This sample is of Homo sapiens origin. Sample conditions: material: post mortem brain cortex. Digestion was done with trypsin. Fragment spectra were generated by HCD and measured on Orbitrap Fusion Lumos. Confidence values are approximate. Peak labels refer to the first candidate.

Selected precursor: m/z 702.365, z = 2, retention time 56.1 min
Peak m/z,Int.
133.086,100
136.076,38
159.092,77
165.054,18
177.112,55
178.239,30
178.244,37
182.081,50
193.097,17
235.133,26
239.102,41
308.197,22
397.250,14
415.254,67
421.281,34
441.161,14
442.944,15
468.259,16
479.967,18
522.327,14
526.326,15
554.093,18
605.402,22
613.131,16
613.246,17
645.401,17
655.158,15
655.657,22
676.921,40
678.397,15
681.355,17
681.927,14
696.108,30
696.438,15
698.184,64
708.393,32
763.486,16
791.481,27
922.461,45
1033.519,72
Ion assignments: imm(Y) 136.076, imm(W) 159.092, y1 182.081, y2 239.102, int. PPL 308.197, int. PPLL 421.281, y4 441.161, b4 468.259, int. PPLLT 522.327, y6 613.246, b6 678.397, a7 763.486, b7 791.481, y10 1033.519
Peptide matches:
1. LAWPPLLTADSGY (prob. 99%)
Chemical formula: C67H98N14O19; Cleavages seen: 7 of 12; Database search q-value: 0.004; Protein match: von Willebrand factor A domain-containing protein 1 (VWA1, Q6PCB0); Residues: 230-242; Protein's organism: Homo sapiens; Measured neutral mass: 1402.715 Da; Specificity: one end was not made by the enzyme